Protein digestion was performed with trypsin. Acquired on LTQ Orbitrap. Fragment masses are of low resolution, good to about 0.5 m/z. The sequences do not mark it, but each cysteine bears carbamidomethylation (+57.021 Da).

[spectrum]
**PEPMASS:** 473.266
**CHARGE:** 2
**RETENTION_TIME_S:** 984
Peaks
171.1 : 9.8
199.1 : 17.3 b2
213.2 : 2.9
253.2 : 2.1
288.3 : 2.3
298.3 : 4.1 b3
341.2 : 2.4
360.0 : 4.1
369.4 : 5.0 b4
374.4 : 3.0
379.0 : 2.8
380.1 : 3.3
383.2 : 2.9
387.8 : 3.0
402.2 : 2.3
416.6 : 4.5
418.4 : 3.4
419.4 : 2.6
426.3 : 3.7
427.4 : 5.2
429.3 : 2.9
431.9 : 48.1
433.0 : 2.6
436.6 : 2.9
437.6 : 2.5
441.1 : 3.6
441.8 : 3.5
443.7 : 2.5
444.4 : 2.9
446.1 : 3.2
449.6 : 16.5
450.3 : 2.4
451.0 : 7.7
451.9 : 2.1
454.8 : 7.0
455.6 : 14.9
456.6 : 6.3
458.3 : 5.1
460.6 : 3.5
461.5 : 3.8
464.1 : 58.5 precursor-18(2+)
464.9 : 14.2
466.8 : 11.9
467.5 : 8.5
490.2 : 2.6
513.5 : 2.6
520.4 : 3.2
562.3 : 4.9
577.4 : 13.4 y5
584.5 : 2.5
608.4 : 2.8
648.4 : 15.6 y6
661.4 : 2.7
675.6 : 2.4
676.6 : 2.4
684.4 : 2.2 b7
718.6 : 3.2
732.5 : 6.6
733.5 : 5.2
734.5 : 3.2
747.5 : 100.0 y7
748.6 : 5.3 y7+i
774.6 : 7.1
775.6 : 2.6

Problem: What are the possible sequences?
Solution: VVVASVEDK (0.98)

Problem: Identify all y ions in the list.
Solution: y5, y6 and y7.